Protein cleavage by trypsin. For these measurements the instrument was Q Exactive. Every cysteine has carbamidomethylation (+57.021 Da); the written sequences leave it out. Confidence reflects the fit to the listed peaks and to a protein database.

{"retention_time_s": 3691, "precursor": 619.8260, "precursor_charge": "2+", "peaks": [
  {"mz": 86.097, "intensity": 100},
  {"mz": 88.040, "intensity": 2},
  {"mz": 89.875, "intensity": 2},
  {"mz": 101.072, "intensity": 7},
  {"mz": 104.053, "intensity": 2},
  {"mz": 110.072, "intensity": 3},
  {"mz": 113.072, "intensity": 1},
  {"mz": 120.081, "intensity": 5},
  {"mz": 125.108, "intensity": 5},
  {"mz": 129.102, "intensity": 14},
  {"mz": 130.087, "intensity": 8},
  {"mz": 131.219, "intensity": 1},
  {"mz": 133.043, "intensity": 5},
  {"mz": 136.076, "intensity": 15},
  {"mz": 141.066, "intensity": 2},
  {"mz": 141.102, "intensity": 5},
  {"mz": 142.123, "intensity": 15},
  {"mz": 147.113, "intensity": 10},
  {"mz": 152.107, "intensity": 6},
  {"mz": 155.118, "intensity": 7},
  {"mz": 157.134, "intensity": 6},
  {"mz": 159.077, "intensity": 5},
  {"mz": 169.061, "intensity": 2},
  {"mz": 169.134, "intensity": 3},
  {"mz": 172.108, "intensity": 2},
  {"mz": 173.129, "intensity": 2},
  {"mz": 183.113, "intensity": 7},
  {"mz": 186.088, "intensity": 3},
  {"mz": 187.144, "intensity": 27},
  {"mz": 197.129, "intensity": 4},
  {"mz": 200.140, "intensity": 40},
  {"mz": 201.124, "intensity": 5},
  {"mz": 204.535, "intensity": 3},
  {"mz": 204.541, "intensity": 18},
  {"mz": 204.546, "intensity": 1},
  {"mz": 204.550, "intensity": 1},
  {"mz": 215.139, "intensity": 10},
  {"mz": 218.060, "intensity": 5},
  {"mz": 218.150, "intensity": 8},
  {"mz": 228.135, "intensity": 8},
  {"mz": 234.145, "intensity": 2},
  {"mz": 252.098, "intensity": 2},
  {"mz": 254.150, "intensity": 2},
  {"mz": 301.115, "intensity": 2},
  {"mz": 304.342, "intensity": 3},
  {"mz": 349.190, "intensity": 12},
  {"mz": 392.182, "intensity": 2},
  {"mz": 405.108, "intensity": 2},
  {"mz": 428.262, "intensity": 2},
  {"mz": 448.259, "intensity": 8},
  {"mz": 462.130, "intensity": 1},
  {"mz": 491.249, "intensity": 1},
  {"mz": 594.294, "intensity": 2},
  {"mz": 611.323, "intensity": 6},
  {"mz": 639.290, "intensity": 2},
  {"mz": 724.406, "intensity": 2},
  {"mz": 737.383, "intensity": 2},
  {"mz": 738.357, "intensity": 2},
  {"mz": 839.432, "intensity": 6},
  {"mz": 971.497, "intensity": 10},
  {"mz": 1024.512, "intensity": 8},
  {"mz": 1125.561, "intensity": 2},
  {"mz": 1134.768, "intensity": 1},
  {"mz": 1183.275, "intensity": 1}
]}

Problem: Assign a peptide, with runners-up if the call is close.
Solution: LTGQDLYVMAK (99%)

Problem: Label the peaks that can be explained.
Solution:
mz,ion
86.10,imm L/I
88.04,imm D
101.07,imm Q
104.05,imm M
129.10,y1-H2O
130.09,y1-NH3
136.08,imm Y
141.07,internal TG-H2O
147.11,y1
159.08,internal TG
186.09,internal GQ
187.14,a2
197.13,b2-H2O
200.14,y2-H2O
201.12,y2-NH3
215.14,b2
218.15,y2
254.15,b3-H2O
301.12,internal GQD
349.19,y3
392.18,internal DLY
448.26,y4
491.25,internal DLYV
594.29,y5-NH3
611.32,y5
724.41,y6
839.43,y7
1024.51,y9
1125.56,y10